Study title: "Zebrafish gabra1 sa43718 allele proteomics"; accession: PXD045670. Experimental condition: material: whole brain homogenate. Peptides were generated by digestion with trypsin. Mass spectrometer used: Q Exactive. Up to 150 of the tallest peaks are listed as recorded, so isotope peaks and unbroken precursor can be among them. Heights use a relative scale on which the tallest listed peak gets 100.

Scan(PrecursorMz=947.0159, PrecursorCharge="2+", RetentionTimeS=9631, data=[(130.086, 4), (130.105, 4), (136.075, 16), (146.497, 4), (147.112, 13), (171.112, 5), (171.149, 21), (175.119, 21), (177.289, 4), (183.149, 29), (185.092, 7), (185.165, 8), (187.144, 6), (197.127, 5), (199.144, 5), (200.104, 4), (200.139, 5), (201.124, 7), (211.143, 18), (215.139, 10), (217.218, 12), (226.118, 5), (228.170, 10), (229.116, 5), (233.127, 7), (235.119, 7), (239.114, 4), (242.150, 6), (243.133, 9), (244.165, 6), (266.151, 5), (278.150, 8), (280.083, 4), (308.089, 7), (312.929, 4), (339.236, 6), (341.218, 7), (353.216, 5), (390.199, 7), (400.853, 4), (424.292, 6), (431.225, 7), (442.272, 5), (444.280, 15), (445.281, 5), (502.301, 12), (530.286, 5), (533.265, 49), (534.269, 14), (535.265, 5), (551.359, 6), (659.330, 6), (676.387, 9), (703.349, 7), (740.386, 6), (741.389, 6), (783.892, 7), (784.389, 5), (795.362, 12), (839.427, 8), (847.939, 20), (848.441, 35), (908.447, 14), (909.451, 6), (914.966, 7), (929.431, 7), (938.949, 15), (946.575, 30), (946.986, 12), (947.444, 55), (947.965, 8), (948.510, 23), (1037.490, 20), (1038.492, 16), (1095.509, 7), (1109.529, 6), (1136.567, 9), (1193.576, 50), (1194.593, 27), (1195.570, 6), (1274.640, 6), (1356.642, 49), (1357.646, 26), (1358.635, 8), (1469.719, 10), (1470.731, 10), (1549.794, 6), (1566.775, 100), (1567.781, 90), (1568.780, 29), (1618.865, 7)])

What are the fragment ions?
{"1566.78": "y14+", "1567.78": "y14+ iso1", "1193.58": "y11+", "1356.64": "y12+", "533.27": "y5+", "848.44": "y15++ iso1", "1568.78": "y14+ iso2", "183.15": "int. PI-CO", "1357.65": "y12+ iso1", "171.15": "a2+", "175.12": "y1+", "847.94": "y15++", "1037.49": "y9+", "211.14": "int. PI", "1038.49": "y9+ iso1", "136.08": "imm(Y)", "908.45": "y8+", "534.27": "y5+ iso1", "795.36": "y7+", "502.30": "int. KPIY", "1470.73": "y13+ iso1", "228.17": "int. VK", "215.14": "int. EL-CO", "1469.72": "y13+", "243.13": "int. EL", "1136.57": "y10+", "839.43": "y15-NH3++", "431.23": "int. PIYG", "201.12": "int. VE-CO", "390.20": "int. ELF", "783.89": "y14++", "339.24": "int. KPI", "424.29": "b4+", "909.45": "y8+ iso1", "784.39": "y14++ iso1", "229.12": "int. VE", "199.14": "b2+"}

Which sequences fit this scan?
VVKPIYGVELFDGETAR
Estimated probability: 0.90
Other contenders: -

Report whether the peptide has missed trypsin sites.
No missed cleavages.

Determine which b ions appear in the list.
b2 and b4.

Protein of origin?
Titin isoform X1 (ttn.1, A0AC58GHJ4), residues 6028 to 6044.

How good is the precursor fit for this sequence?
Referenced to the computed m/z of 947.0095, the error is +6.8 ppm.